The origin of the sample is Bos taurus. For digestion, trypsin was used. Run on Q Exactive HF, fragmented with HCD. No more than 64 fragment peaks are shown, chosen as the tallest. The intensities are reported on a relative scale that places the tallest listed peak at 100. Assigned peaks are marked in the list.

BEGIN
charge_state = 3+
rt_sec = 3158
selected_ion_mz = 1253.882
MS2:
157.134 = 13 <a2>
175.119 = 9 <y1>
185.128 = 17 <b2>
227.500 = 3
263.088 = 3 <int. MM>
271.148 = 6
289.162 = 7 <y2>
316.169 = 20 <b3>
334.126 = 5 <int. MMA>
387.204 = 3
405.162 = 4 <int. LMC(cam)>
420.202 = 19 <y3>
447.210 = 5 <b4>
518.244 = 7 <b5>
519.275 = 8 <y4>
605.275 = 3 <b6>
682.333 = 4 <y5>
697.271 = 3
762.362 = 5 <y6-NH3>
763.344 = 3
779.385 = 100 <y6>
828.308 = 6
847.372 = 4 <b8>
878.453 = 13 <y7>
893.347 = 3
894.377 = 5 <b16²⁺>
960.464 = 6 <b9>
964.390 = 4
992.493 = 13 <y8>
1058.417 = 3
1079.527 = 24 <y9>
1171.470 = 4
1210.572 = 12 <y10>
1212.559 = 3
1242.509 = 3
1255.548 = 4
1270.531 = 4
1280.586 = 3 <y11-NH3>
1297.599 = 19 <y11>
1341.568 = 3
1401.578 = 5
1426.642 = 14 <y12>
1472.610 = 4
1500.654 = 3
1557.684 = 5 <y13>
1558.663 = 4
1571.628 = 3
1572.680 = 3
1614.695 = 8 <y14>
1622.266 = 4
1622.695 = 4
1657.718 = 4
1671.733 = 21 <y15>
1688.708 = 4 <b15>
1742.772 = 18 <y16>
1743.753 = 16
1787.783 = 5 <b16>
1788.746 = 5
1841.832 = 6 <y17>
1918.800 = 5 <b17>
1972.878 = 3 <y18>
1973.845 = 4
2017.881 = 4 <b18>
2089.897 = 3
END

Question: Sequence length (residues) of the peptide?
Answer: Number of residues: 34.

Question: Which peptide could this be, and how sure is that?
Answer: AIMMASQNLMC(cam)GHQDVMVAGGMESMSNVPYVMNR
Probability correct: 99%

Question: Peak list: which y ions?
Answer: y1, y2, y3, y4, y5, y6, y7, y8, y9, y10, y11, y12, y13, y14, y15, y16, y17 and y18.

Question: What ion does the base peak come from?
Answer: For m/z 779.385, the assignment is y6: the last 6 residues (PYVMNR), charge 1+.

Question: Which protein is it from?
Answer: Acetyl-CoA acetyltransferase, mitochondrial (ACAT1, Q29RZ0), residues 127 to 160.

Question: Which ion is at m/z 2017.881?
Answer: For m/z 2017.881, the assignment is b18: the first 18 residues (AIMMASQNLMCGHQDVMV), charge 1+.